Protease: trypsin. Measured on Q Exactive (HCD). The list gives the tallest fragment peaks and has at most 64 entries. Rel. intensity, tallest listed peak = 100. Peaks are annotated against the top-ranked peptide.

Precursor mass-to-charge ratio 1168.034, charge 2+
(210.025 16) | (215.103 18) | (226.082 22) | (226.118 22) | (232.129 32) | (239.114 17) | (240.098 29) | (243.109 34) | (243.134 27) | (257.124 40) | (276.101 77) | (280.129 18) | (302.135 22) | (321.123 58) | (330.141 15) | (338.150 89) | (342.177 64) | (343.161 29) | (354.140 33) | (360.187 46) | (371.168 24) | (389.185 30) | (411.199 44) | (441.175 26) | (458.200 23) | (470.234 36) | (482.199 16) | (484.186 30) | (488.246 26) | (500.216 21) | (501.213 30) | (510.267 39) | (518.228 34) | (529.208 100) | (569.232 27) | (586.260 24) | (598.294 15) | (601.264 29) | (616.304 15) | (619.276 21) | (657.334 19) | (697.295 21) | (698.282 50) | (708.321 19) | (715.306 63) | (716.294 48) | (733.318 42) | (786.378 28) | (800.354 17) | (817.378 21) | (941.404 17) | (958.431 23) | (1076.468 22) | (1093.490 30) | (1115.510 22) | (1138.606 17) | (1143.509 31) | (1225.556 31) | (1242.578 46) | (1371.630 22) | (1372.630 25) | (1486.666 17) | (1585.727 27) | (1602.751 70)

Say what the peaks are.
215.103: y2-NH3
226.118: int(PQ)
232.129: y2
243.109: int(NQ)
243.134: int(LE)
257.124: int(QQ)
276.101: b3
330.141: int(SNQ)
342.177: y3-H2O
343.161: y3-NH3
360.187: y3
371.168: int(NQQ)
389.185: b4
411.199: int(PQGQ)
458.200: int(SNQQ)
470.234: y4-H2O
488.246: y4
500.216: b5-H2O
510.267: int(PQGQV)
518.228: b5
601.264: b6-H2O
616.304: y5
619.276: b6
657.334: int(PQGQVF)
715.306: b7-H2O
716.294: b7-NH3
733.318: b7
800.354: y7-NH3
817.378: y7
941.404: b9-NH3
958.431: b9
1076.468: y9-NH3
1093.490: y9
1115.510: a11
1143.509: b11
1225.556: b12-NH3
1242.578: b12
1371.630: b13-H2O
1372.630: b13-NH3
1585.727: y14-NH3
1602.751: y14

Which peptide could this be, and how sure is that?
1) SGMLETNPQGQVFESNQQQNV, confident, 99%

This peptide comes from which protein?
CTCK domain-containing protein (PLOB_00033629, A0ABN8NZU6), residues 213 to 233.

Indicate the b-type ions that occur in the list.
b3, b4, b5, b6, b7, b9, b11 and b12.